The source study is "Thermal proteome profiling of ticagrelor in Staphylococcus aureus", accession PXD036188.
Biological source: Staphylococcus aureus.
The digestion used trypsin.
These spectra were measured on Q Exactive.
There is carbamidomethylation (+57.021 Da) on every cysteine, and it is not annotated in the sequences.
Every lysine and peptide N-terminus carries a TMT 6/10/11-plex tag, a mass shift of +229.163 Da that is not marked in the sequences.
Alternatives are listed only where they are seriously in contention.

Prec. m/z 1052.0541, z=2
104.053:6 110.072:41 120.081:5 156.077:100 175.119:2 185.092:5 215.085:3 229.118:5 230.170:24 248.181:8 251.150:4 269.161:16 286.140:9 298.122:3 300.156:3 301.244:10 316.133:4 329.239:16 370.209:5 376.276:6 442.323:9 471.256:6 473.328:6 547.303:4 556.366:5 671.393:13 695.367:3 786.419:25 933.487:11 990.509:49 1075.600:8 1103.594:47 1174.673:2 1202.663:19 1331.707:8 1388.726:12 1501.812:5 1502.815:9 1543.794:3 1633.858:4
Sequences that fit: {"VLNDDFGLVEGLMTTIH": "99%"}
Mass error: +0.7 ppm; Observed mass: 2102.094 Da; Termini: one end was not made by the enzyme
Ions assigned:
| m/z | ion |
|---|---|
| 156.077 | y1 |
| 990.509 | b7 |
| 1103.594 | b8 |
| 110.072 | imm(H) |
| 786.419 | b5 |
| 230.170 | cleaved tag |
| 1202.663 | b9 |
| 329.239 | b1 |
| 269.161 | y2 |
| 671.393 | b4 |
| 1388.726 | b11 |
| 933.487 | b6 |
| 301.244 | a1 |
| 442.323 | b2 |
| 286.140 | internal-VEG |
| 1331.707 | b10 |
| 1075.600 | a8 |
| 104.053 | imm(M) |
| 471.256 | y4 |
| 120.081 | imm(F) |
| 556.366 | b3 |
| 229.118 | internal-VE |
| 370.209 | y3 |
| 1501.812 | b12 |
| 251.150 | y2-H2O |
| 300.156 | internal-EGL |
| 1174.673 | a9 |